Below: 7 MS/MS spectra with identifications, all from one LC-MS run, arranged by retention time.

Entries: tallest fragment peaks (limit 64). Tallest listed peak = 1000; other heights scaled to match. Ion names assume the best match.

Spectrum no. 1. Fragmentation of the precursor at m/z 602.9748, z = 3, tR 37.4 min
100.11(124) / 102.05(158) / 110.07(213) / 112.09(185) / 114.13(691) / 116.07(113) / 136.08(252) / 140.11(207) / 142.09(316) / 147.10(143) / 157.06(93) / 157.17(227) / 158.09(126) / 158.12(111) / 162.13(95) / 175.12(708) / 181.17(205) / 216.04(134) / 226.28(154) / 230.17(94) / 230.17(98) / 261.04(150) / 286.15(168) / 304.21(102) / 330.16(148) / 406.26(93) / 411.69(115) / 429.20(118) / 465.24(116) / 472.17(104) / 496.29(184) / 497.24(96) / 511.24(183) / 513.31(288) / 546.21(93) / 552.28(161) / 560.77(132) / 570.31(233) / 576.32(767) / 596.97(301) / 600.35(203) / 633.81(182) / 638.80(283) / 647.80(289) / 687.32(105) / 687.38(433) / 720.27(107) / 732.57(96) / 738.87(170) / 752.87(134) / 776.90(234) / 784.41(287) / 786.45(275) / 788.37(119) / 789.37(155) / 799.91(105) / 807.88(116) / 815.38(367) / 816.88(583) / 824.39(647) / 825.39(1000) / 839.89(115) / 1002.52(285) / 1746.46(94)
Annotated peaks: {"175.12": "y1 +R", "513.31": "y4 +PIQ", "600.35": "y5 +S", "687.38": "y6 +S", "786.45": "y7 +V", "1002.52": "y9 +SE", "406.26": "b1 +[TMTpro]-T", "511.24": "b5(2+)", "560.77": "b6(2+) +V", "647.80": "b8(2+) +SS", "752.87": "b10(2+) +PI", "158.09": "y1-NH3", "286.15": "y2-NH3", "496.29": "y4-NH3", "788.37": "b3-NH3", "638.80": "b8-H2O(2+)", "687.32": "b9-H2O(2+)", "570.31": "parent-H3PO4(3+)", "596.97": "parent-H2O(3+)", "102.05": "imm(E)", "112.09": "imm(R-NH3)", "136.08": "imm(Y)", "216.04": "imm(Y(ph))"}
Assignment: [TMTpro]-TY[Phospho]RSEVSSPIQR
Reliability: near certain
Also possible: -
Error: +1.5 ppm | Backbone bonds with an ion: 8 of 11 | Observed mass: 1805.903 Da

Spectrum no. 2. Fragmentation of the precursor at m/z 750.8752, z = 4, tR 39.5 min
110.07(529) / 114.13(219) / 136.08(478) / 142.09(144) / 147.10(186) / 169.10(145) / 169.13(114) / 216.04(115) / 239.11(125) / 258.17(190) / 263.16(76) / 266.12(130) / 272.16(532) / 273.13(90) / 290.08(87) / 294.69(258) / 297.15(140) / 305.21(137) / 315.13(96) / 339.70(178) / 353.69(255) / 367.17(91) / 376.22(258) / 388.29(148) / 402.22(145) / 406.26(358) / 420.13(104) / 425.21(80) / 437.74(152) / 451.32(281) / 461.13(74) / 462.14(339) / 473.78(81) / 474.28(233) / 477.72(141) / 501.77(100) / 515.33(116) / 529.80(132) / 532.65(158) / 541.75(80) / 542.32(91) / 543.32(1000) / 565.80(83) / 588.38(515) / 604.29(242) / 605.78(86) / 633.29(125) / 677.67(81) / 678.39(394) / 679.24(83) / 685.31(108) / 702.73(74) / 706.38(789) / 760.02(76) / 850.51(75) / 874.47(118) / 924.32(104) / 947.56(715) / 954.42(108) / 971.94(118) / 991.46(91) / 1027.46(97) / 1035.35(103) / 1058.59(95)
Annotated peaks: {"451.32": "y1 +K[TMTpro]", "588.38": "y2 +H", "294.69": "y2(2+)", "376.22": "y3(2+) +Y", "850.51": "y4 +V", "947.56": "y5 +P", "474.28": "y5(2+)", "406.26": "b1 +[TMTpro]-T", "543.32": "b2 +H", "272.16": "b2(2+)", "706.38": "b3 +Y", "353.69": "b3(2+)", "402.22": "b4(2+) +P", "874.47": "b5 +A", "437.74": "b5(2+)", "501.77": "b6(2+) +Q", "565.80": "b7(2+) +Q", "1027.46": "b14(2+)", "685.31": "b14(3+)", "1058.59": "y6-NH3", "529.80": "y6-NH3(2+)", "991.46": "y13-NH3(2+)", "263.16": "b2-H2O(2+)", "954.42": "b13-H2O(2+)", "515.33": "a2", "678.39": "a3", "169.10": "int PA", "239.11": "int TH", "266.12": "int HQ", "297.15": "int PAQ", "315.13": "int QGE", "367.17": "int QTH", "425.21": "int PAQQ", "110.07": "imm(H)", "136.08": "imm(Y)", "216.04": "imm(Y(ph))", "305.21": "tag ion"}
Assignment: [TMTpro]-THYPAQQGEY[Phospho]QTHQPVYHK[TMTpro]
Reliability: very likely
Also possible: [TMTpro]-THYPAQQGEYQT[Phospho]HQPVYHK[TMTpro] [long shot]
Localization is not certain.
Error: +4.7 ppm | Backbone bonds with an ion: 12 of 18 | Observed mass: 2999.472 Da

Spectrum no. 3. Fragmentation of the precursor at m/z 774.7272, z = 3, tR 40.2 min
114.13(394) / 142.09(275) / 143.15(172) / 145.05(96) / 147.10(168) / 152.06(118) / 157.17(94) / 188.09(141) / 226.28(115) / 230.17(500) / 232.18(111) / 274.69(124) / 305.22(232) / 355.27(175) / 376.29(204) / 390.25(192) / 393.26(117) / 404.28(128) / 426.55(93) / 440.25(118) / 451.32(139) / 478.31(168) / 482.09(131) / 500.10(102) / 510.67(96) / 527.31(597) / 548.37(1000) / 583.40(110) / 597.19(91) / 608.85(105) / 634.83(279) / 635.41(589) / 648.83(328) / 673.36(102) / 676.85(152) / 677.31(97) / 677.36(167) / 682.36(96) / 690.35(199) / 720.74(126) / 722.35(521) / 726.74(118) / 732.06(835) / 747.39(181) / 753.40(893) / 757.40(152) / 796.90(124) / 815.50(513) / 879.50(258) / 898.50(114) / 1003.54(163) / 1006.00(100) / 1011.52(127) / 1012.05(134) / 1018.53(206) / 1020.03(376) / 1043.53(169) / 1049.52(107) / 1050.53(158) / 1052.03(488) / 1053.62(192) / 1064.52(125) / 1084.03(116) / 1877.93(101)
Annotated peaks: {"451.32": "y1 +K[TMTpro]", "548.37": "y2 +P", "274.69": "y2(2+)", "635.41": "y3 +S", "879.50": "y5 +PM[Oxidation]", "440.25": "y5(2+)", "1053.62": "b5", "527.31": "b5(2+)", "648.83": "b6(2+) +Y[Phospho]", "722.35": "b7(2+) +M[Oxidation]", "815.50": "y5-CH4SO", "753.40": "parent-CH4SO(3+)", "305.22": "tag ion"}
Assignment: [TMTpro]-K[TMTpro]GSGDY[Phospho]M[Oxidation]PM[Oxidation]SPK[TMTpro]
Reliability: near certain
Also possible: -
Error: -0.9 ppm | Backbone bonds with an ion: 6 of 11 | Observed mass: 2321.160 Da

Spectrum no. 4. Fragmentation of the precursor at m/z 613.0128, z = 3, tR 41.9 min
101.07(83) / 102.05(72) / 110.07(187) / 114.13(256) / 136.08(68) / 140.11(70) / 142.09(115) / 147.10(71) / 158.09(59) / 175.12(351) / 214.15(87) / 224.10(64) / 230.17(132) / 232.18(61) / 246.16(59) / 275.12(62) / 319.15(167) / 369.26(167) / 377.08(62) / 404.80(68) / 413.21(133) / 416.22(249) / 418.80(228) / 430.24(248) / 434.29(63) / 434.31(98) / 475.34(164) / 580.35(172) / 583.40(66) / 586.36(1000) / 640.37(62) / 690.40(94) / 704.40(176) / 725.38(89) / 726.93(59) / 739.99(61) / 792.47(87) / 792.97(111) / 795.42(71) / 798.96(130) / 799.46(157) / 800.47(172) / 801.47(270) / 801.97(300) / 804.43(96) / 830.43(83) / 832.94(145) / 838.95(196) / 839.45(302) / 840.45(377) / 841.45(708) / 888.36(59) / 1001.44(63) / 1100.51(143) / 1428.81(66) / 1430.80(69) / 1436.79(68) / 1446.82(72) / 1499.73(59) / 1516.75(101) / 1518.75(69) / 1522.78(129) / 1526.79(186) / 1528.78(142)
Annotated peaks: {"175.12": "y1 +R", "246.16": "y2 +A", "430.24": "y4 +PS", "888.36": "y7 +Y[Phospho]SQ", "1001.44": "y8 +I", "1100.51": "y9 +V", "369.26": "b1(2+) +[TMTpro]-K[TMTpro]", "418.80": "b2(2+) +V", "475.34": "b3(2+) +I", "640.37": "b5(2+) +Y[Phospho]S", "704.40": "b6(2+) +Q", "158.09": "y1-NH3", "413.21": "y4-NH3", "580.35": "parent-H3PO4(3+)", "101.07": "imm(Q)", "136.08": "imm(Y)"}
Assignment: [TMTpro]-K[TMTpro]VIY[Phospho]SQPSAR
Reliability: near certain
Also possible: -
Error: +0.5 ppm | Backbone bonds with an ion: 7 of 9 | Observed mass: 1836.017 Da

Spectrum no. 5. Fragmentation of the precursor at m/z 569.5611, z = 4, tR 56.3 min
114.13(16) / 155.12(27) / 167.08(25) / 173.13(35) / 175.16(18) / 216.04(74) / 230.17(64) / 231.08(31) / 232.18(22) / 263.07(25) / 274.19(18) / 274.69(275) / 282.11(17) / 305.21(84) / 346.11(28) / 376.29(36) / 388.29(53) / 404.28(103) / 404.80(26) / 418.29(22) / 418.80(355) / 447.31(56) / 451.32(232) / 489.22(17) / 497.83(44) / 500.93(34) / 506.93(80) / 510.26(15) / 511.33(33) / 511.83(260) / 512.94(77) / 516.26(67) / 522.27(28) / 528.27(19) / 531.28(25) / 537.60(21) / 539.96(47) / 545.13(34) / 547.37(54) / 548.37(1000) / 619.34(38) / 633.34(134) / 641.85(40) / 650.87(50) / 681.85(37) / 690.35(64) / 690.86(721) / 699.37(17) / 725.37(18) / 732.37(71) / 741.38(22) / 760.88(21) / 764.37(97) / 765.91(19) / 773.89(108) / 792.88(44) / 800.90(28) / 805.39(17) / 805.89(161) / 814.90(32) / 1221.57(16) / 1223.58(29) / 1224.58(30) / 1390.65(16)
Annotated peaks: {"451.32": "y1 +K[TMTpro]", "548.37": "y2 +P", "274.69": "y2(2+)", "404.28": "b1 +[TMTpro]-V", "418.80": "b2(2+) +K[TMTpro]", "447.31": "b3(2+) +G", "511.83": "b4(2+) +E", "633.34": "b5(2+) +Y[Phospho]", "690.86": "b6(2+) +D", "764.37": "b7(2+) +M[Oxidation]", "814.90": "b8(2+) +T", "681.85": "b6-H2O(2+)", "805.89": "b8-H2O(2+)", "376.29": "a1", "263.07": "int DM[Oxidation]", "545.13": "int GEY[Phospho]D", "216.04": "imm(Y(ph))", "305.21": "tag ion"}
Assignment: [TMTpro]-VK[TMTpro]GEY[Phospho]DM[Oxidation]TVPK[TMTpro]
Reliability: near certain
Also possible: -
Error: +0.0 ppm | Backbone bonds with an ion: 10 of 10 | Observed mass: 2274.215 Da

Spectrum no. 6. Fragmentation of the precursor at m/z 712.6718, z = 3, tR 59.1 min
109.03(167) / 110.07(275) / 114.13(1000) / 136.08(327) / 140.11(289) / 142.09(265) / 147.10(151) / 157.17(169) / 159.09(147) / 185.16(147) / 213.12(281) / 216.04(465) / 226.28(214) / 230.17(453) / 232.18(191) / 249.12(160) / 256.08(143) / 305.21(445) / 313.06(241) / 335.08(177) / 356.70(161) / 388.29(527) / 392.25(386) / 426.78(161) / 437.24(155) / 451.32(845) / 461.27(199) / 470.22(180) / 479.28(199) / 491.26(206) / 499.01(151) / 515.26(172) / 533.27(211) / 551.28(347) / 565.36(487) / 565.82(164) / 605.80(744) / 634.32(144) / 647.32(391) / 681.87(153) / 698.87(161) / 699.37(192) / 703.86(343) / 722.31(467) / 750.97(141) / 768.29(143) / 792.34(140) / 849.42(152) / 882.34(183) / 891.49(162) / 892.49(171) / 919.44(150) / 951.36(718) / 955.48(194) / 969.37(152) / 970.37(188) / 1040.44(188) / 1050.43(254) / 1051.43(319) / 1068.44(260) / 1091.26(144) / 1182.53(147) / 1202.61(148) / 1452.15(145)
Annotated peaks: {"451.32": "y1 +K[TMTpro]", "565.36": "y2 +N", "356.70": "y3(2+) +M[Oxidation]", "955.48": "y5 +EN", "392.25": "b1 +[TMTpro]-S", "479.28": "b2 +S", "722.31": "b3 +Y[Phospho]", "882.34": "b4 +C[Carbamidomethyl]", "969.37": "b5 +S", "1068.44": "b6 +V", "891.49": "y5-CH4SO", "461.27": "b2-H2O", "951.36": "b5-H2O", "1050.43": "b6-H2O", "1040.44": "a6", "136.08": "imm(Y)", "216.04": "imm(Y(ph))", "305.21": "tag ion", "892.49": "y5-CH4SO+i", "1051.43": "b6-H2O+i"}
Assignment: [TMTpro]-SSY[Phospho]C[Carbamidomethyl]SVIENM[Oxidation]NK[TMTpro]
Reliability: near certain
Also possible: -
Error: +0.5 ppm | Backbone bonds with an ion: 10 of 11 | Observed mass: 2134.994 Da

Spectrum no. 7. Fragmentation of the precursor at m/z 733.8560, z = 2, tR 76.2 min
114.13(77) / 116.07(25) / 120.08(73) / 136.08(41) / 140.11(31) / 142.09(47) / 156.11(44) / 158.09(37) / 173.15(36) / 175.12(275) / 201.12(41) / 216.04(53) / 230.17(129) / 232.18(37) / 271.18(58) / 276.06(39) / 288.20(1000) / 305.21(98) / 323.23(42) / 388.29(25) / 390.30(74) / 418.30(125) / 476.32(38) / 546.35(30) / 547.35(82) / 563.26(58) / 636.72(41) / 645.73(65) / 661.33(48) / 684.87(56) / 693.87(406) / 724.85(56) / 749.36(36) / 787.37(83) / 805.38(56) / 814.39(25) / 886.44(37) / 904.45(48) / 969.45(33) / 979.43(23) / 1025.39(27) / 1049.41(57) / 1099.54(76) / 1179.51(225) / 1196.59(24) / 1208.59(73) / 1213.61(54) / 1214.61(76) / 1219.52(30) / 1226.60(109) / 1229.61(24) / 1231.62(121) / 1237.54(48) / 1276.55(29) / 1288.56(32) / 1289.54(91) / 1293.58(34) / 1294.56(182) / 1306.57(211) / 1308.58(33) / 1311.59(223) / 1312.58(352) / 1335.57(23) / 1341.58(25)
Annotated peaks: {"175.12": "y1 +R", "288.20": "y2 +L", "563.26": "y4 +C[Carbamidomethyl]D", "749.36": "y6 +SV", "1049.41": "y8 +Y[Phospho]G", "418.30": "b1 +[TMTpro]-L", "661.33": "b2 +Y[Phospho]", "805.38": "b4 +GS", "904.45": "b5 +V", "1179.51": "b7 +C[Carbamidomethyl]D", "158.09": "y1-NH3", "271.18": "y2-NH3", "787.37": "b4-H2O", "886.44": "b5-H2O", "390.30": "a1", "684.87": "parent-H3PO4(2+)", "724.85": "parent-H2O(2+)", "276.06": "int C[Carbamidomethyl]D", "136.08": "imm(Y)", "216.04": "imm(Y(ph))", "305.21": "tag ion"}
Assignment: [TMTpro]-LY[Phospho]GSVC[Carbamidomethyl]DLR
Reliability: near certain
Also possible: -
Error: +0.9 ppm | Backbone bonds with an ion: 7 of 8 | Observed mass: 1465.697 Da

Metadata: Organism(s): Homo sapiens. Sample details: material: cultured cancer cells; medium: RPMI-1640 with 10% FBS; extract: phosphotyrosine peptide immunoprecipitation then Fe-NTA enrichment. Peptides were produced with trypsin as the protease. For these measurements the instrument was Orbitrap Exploris 480 and fragmentation was done by HCD.